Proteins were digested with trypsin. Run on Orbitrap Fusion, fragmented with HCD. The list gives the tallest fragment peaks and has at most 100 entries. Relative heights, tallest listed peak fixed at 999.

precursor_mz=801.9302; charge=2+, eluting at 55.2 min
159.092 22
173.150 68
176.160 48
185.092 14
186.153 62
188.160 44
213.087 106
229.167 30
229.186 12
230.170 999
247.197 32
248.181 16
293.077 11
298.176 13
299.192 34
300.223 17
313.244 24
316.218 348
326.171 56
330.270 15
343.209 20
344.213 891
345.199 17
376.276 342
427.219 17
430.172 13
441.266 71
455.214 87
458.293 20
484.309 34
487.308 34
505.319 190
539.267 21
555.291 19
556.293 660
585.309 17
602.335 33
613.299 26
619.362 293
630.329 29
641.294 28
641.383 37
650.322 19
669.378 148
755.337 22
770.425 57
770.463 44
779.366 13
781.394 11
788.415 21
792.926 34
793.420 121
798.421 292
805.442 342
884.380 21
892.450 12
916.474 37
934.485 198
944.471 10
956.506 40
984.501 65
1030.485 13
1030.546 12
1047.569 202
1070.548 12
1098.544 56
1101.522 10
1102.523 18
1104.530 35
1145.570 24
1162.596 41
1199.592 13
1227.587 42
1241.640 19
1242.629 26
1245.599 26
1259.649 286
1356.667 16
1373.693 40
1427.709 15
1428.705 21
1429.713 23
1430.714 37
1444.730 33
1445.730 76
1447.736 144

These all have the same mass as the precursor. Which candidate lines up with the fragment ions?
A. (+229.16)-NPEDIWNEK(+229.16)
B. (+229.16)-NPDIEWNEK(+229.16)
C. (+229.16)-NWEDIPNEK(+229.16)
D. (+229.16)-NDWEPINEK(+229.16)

Select B ((+229.16)-NPDIEWNEK(+229.16)).

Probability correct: 0.99
Interpreted peaks:
m/z 159.092: imm. W
m/z 185.092: internal-PD-CO
m/z 213.087: internal-PD
m/z 230.170: cleaved tag
m/z 316.218: a1+
m/z 326.171: internal-PDI
m/z 344.213: b1+
m/z 376.276: y1+
m/z 430.172: internal-EWN
m/z 441.266: b2+
m/z 455.214: internal-PDIE
m/z 487.308: y2-H2O+
m/z 505.319: y2+
m/z 539.267: b3-NH3+
m/z 556.293: b3+
m/z 602.335: y3-NH3+
m/z 619.362: y3+
m/z 630.329: y8++
m/z 641.294: internal-PDIEW
m/z 641.383: a4+
m/z 669.378: b4+
m/z 755.337: internal-PDIEWN
m/z 770.425: a5+
m/z 781.394: b5-NH3+
m/z 788.415: y4-NH3+
m/z 792.926: precursor-H2O++
m/z 793.420: precursor-NH3++
m/z 798.421: b5+
m/z 805.442: y4+
m/z 916.474: y5-H2O+
m/z 934.485: y5+
m/z 956.506: a6+
m/z 984.501: b6+
m/z 1030.546: y6-NH3+
m/z 1047.569: y6+
m/z 1070.548: a7+
m/z 1098.544: b7+
m/z 1145.570: y7-NH3+
m/z 1162.596: y7+
m/z 1199.592: a8+
m/z 1227.587: b8+
m/z 1241.640: y8-H2O+
m/z 1242.629: y8-NH3+
m/z 1259.649: y8+